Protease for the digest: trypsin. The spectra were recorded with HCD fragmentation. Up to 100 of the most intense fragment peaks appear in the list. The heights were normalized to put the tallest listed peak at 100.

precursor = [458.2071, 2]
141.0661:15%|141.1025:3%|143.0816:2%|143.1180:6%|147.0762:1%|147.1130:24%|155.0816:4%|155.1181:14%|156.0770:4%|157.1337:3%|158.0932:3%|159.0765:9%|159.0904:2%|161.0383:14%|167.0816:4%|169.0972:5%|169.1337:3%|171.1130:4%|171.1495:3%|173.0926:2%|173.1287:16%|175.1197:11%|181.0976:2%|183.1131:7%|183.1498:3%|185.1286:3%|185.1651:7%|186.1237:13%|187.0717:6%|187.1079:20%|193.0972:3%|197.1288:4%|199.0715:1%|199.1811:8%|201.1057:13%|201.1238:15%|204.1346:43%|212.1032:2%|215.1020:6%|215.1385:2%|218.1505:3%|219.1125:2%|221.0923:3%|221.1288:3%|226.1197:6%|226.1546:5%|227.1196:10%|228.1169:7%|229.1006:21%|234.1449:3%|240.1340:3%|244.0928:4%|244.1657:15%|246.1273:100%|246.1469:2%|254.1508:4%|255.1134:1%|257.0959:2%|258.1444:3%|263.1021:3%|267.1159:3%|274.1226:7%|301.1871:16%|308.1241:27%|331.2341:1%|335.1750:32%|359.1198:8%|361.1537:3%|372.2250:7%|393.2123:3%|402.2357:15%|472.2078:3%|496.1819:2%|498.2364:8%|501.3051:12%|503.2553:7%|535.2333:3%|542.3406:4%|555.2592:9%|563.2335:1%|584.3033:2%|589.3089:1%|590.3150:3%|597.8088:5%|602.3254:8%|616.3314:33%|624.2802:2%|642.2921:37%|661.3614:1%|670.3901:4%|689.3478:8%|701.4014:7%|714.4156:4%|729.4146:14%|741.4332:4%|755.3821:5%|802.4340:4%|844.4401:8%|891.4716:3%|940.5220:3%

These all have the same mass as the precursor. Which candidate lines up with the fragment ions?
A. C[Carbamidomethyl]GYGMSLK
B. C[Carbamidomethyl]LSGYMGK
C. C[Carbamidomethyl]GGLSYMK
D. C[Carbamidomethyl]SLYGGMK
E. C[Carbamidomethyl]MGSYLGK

Answer: B

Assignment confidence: 99%
Labelled peaks:
ion	m/z
y1	147.1130
y2	204.1346
y3	335.1750
y4	498.2364
y5	555.2592
y6	642.2921
y7	755.3821
b2	274.1226
b3	361.1537
y2-H2O	186.1237
y2-NH3	187.1079
y6-H2O	624.2802
b5-H2O	563.2335
a2	246.1273
internal-LSG-H2O	240.1340
internal-LSG	258.1444
internal-SGY	308.1241